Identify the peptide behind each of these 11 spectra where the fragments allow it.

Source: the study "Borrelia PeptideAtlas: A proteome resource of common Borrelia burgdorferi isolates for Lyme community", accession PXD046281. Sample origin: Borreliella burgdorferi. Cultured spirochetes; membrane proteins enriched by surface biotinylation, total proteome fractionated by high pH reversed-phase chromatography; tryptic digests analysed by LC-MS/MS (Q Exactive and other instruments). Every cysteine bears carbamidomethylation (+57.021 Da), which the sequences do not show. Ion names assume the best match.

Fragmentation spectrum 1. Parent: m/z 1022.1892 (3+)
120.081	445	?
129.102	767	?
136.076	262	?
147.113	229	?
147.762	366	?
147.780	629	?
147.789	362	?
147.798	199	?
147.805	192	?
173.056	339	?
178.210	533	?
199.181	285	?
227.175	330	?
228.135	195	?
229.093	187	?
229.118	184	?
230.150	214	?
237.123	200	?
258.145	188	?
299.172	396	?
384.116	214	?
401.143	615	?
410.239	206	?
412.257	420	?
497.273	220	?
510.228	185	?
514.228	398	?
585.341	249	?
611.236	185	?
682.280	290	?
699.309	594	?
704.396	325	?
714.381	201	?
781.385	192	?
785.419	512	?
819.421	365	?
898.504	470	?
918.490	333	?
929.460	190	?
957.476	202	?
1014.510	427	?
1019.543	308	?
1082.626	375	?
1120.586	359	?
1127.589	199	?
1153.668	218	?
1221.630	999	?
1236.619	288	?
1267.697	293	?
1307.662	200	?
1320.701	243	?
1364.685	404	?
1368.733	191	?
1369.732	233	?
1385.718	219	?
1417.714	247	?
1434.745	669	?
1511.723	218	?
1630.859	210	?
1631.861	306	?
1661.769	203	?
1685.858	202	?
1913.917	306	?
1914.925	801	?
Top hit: no reliable match

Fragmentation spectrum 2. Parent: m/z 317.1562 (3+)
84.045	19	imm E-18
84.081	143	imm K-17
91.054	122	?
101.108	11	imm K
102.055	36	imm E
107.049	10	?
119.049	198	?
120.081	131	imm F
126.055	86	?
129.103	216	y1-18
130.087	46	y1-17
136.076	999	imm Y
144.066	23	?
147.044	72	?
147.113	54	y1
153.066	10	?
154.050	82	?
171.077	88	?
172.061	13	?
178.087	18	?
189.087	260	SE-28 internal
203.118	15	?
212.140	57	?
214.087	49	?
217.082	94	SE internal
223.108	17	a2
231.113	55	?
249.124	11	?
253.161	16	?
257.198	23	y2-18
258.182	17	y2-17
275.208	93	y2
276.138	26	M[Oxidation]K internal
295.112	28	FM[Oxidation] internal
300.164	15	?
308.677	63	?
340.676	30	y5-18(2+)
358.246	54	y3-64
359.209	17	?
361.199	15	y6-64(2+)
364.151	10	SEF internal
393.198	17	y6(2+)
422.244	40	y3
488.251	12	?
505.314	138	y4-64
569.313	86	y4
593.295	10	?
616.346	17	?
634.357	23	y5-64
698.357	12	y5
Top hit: YSEFM[Oxidation]KK selected as M+1 [99%]
Matched intensity: 71%

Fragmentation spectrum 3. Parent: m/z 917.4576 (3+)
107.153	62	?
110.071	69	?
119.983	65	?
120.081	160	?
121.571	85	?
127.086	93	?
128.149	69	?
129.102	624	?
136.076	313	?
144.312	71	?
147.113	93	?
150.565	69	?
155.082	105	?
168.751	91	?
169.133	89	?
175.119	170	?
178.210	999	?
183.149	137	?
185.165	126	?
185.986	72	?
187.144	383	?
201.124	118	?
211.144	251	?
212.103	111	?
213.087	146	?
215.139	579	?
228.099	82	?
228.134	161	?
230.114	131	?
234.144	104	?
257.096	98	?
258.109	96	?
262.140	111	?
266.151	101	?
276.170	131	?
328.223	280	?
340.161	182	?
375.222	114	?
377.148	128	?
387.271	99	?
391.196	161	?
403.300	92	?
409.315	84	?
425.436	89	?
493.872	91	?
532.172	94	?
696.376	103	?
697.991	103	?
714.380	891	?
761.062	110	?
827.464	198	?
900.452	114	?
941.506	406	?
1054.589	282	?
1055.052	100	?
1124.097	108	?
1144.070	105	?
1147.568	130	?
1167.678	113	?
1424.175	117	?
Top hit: no confident match

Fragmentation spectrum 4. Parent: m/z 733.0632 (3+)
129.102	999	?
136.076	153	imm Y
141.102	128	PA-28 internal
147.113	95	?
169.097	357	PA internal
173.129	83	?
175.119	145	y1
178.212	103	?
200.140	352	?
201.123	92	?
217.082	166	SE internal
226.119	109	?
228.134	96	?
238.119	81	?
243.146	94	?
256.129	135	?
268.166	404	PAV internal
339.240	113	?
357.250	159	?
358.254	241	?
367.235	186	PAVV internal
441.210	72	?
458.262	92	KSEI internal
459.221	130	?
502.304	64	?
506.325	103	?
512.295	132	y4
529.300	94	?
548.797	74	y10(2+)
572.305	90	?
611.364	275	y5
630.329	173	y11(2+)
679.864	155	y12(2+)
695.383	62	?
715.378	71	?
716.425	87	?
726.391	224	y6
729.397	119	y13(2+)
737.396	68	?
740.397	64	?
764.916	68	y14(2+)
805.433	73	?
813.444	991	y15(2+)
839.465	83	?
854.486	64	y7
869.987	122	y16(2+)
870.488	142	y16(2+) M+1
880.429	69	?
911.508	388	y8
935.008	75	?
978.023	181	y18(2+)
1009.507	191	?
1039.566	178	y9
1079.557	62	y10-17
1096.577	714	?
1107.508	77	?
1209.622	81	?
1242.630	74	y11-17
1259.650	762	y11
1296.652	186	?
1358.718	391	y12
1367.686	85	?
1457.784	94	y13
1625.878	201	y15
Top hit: [Acetyl]-AKSEIPAVVYGQGKDVSHLR selected as M+1 [99%]
Matched intensity: 55%

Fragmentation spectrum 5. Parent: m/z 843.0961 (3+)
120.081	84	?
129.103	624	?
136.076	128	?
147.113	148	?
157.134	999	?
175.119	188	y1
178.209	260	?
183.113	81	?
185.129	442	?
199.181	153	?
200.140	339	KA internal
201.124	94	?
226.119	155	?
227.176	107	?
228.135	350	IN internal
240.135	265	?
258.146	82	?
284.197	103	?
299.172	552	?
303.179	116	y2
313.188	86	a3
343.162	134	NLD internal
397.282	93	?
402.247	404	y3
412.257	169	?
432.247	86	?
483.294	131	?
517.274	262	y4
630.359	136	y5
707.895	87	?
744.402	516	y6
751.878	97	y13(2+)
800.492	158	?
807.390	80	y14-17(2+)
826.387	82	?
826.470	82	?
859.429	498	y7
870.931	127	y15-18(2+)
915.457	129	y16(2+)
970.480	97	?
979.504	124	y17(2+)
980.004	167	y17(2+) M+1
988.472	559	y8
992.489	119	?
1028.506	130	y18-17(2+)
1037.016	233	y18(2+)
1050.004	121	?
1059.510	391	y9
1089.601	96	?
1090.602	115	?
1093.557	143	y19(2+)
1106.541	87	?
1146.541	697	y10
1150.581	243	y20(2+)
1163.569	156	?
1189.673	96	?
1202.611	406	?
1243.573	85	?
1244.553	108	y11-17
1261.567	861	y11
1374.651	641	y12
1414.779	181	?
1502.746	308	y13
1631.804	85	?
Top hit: [Acetyl]-AINLDKAQQKLDSAEDNLDVQR selected as M+1 [70%] or [Acetyl]-AIN[Deamidated]LDKAQQKLDSAEDNLDVQR [20%]
The extra dalton could be deamidation or an isotope peak.

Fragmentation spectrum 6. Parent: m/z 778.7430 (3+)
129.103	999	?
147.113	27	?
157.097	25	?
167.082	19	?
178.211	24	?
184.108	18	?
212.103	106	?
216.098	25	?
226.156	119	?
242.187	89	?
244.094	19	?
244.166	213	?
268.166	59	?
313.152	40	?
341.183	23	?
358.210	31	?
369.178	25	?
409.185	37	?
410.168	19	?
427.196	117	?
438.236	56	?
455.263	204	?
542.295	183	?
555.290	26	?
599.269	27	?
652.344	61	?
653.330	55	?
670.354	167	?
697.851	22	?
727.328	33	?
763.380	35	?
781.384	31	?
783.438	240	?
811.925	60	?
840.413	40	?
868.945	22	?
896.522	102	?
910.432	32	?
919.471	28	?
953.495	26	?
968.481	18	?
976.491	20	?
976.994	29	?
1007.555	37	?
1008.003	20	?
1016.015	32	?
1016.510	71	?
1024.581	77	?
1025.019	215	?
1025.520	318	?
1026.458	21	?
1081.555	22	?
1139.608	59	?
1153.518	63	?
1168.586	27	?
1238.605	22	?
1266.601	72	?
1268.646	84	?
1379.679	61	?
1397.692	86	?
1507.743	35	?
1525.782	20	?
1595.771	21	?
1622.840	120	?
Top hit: unknown

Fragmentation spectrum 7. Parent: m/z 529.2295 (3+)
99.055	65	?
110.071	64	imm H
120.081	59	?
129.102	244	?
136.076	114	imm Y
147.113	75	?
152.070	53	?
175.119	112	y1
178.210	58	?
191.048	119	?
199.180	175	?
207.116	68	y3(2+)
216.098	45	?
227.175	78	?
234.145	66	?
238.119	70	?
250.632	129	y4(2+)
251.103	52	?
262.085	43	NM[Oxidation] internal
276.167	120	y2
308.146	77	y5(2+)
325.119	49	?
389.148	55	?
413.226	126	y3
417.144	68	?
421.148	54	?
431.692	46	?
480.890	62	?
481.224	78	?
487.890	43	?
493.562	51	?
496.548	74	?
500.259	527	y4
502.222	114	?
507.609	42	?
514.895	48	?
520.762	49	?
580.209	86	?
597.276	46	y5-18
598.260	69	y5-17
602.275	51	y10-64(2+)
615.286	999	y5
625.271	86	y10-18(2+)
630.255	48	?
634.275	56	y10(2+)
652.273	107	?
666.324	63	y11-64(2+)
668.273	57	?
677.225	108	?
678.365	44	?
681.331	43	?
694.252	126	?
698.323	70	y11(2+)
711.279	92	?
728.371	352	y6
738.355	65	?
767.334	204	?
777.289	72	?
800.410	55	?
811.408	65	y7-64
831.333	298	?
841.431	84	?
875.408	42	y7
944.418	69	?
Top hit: [Acetyl]-M[Oxidation]KDYNM[Oxidation]IDSHTR selected as M+1 [85%] or [Acetyl]-M[Oxidation]KDYN[Deamidated]M[Oxidation]IDSHTR [5%]
The extra dalton could be deamidation or an isotope peak.
Matched intensity: 48%

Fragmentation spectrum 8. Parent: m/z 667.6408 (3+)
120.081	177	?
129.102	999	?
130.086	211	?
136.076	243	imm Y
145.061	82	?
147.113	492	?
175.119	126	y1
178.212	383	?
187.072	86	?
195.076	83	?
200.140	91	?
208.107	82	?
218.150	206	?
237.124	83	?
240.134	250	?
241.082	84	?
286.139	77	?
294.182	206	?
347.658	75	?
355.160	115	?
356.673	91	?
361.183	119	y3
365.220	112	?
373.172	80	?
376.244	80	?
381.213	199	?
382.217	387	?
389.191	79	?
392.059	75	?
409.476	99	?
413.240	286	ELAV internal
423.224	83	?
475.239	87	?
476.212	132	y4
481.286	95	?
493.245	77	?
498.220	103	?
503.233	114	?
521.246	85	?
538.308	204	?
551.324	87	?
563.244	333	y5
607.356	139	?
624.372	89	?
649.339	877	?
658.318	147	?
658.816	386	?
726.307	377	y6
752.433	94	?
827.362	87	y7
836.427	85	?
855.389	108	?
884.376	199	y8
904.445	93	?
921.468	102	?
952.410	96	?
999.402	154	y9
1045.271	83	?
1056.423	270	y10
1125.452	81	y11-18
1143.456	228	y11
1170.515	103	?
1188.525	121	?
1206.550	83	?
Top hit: [Acetyl]-M[Oxidation]KELAVQSGN[Deamidated]GTYSDADR [85%] or another sequence or form [15%]
Precursor mass error: +10.6 ppm
Matched intensity: 24%

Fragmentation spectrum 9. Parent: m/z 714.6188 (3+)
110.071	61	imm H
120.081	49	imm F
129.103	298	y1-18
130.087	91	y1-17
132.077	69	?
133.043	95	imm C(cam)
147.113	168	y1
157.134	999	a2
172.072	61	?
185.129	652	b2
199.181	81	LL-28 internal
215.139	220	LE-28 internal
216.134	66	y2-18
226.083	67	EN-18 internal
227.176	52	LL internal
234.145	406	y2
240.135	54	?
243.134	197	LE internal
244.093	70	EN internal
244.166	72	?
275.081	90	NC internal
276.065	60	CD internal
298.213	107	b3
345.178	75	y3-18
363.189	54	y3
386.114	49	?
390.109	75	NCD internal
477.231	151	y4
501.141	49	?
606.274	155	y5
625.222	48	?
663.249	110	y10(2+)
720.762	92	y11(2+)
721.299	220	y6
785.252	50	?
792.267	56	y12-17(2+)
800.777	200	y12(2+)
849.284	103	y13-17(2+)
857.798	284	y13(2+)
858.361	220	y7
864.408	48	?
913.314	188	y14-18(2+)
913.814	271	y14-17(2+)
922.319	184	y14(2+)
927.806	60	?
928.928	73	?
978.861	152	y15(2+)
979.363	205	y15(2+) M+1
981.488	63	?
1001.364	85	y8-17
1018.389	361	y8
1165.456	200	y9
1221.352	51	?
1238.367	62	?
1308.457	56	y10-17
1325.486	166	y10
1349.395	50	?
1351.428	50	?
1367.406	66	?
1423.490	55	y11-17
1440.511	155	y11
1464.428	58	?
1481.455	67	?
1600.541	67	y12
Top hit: ALLENCDCFCHDENESK selected as M+1 [99%]
Matched intensity: 88%

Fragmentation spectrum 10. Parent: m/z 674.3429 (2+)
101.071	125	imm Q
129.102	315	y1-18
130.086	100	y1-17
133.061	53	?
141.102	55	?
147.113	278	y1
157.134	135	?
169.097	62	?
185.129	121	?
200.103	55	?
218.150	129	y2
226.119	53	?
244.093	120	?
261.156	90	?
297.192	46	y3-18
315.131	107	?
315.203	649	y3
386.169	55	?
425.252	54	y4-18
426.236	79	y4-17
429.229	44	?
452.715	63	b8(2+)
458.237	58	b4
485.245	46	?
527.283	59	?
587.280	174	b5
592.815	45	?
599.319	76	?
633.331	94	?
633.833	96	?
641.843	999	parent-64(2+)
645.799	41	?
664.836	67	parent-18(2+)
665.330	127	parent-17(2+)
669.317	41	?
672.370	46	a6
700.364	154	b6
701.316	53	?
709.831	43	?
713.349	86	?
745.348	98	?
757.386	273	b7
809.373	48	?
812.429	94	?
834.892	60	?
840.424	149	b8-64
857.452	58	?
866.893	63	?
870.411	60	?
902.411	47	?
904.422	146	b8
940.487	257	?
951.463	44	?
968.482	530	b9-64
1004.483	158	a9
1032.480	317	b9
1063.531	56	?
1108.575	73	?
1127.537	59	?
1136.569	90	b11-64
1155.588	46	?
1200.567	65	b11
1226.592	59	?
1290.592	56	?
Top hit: RTAEELGM[Oxidation]QPAK selected as M+1 [99%]
Matched intensity: 65%

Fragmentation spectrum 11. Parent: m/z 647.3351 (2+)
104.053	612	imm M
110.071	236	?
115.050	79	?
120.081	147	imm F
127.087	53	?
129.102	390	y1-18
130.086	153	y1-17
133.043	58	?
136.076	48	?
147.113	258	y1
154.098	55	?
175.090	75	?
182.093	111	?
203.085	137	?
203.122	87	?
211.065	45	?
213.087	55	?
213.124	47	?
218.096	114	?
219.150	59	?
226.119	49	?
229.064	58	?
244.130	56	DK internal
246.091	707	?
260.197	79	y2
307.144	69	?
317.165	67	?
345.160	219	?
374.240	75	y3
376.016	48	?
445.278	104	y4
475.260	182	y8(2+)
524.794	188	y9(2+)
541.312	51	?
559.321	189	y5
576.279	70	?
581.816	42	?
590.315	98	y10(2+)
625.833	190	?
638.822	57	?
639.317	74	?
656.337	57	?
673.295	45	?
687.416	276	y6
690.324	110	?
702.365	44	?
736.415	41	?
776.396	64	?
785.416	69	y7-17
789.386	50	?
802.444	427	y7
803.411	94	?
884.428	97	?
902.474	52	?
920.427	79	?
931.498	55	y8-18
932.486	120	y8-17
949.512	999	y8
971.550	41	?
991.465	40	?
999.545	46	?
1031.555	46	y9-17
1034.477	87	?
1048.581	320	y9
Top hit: [Acetyl]-AMVFDKNANIK selected as M+1 [90%]
Matched intensity: 55%